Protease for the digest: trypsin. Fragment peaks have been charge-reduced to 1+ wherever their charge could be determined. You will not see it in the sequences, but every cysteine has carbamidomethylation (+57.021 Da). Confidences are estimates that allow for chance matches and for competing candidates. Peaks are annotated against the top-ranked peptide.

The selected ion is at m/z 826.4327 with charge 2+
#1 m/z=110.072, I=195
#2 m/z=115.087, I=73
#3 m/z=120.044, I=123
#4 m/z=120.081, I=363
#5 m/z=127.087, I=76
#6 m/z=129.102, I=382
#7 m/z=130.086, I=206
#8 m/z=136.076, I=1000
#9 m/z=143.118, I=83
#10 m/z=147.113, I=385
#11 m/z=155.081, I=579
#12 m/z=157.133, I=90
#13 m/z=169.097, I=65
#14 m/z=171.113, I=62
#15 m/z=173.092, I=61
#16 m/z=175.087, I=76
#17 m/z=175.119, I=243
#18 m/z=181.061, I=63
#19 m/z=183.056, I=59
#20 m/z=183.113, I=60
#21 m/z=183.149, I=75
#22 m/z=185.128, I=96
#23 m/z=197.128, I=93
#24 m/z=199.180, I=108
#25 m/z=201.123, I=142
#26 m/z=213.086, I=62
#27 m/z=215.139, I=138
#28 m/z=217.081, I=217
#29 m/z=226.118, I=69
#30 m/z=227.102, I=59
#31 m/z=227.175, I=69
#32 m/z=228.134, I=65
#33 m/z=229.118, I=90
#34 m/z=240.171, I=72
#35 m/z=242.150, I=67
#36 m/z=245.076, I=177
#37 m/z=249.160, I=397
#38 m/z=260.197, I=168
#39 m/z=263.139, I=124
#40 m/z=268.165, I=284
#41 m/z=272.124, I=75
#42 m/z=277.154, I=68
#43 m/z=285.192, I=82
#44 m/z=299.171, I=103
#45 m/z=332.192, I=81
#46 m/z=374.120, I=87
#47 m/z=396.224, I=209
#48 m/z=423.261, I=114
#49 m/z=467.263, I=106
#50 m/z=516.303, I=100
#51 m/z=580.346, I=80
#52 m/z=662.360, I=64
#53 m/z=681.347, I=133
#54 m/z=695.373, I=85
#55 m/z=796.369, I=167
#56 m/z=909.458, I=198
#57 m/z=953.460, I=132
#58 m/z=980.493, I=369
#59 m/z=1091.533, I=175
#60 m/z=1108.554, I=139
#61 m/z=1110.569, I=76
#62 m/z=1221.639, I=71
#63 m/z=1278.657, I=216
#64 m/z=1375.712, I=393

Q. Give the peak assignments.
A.
immonium Y: 136.076
int. PG: 155.081
a2: 249.160
y12: 1375.712
y1: 147.113
y1-H2O: 129.102
y8: 980.493
int. PGL: 268.165
int. DE-CO: 217.081
y11: 1278.657
int. PGLQ: 396.224
y1-NH3: 130.086
y7: 909.458
int. DE: 245.076
y9-NH3: 1091.533
y2: 260.197
y6: 796.369
int. LD-CO: 201.123
y9: 1108.554
y5: 681.347
y3: 423.261
int. PGLQA: 467.263
int. GLQ: 299.171
int. AL: 185.128
int. AL-CO: 157.133
int. LD: 229.118
int. DEE: 374.120
int. GL-CO: 143.118
int. PGLQAL: 580.346
int. PG-CO: 127.087
y10: 1221.639
b2: 277.154
int. LQ: 242.150
int. GL: 171.113

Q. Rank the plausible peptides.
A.
1. LYPGLQALDEEYLK - 0.99

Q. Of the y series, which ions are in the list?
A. y1, y2, y3, y5, y6, y7, y8, y9, y10, y11 and y12.

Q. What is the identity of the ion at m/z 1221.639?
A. At m/z 1221.639 the ion is y10, which denotes the last 10 residues (LQALDEEYLK), charge 1+.